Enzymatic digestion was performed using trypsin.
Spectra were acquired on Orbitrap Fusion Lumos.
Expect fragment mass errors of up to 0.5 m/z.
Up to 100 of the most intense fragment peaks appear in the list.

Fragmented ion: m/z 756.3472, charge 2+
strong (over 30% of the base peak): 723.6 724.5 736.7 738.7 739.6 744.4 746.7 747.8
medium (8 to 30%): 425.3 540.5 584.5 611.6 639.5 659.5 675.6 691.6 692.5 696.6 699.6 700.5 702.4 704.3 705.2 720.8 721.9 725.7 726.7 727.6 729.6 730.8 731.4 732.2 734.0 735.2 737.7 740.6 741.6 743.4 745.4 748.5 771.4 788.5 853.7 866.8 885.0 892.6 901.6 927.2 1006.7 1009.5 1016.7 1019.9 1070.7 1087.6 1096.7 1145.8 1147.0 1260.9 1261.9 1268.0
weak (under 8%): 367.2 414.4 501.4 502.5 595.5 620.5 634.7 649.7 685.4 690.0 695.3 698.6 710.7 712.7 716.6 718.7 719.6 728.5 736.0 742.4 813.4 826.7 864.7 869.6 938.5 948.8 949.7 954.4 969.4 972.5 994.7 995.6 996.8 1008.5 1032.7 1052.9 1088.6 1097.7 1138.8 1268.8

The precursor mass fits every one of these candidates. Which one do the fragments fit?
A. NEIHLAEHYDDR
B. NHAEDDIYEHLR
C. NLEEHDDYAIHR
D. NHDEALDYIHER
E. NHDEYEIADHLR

E, which is NHDEYEIADHLR.

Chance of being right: 99%
Annotated peaks: y3 (425.3) | y4 (540.5) | y5 (611.6) | y7 (853.7) | y8 (1016.7) | y9 (1145.8) | y10 (1260.9) | y11(2+) (699.6) | b3 (367.2) | b5 (659.5) | b6 (788.5) | b7 (901.6) | b8 (972.5) | b9 (1087.6) | b6-NH3 (771.4) | b9-NH3 (1070.7) | parent-H2O(2+) (747.8) | b9 13C (1088.6) | y9 13C (1147.0) | y10 13C (1261.9)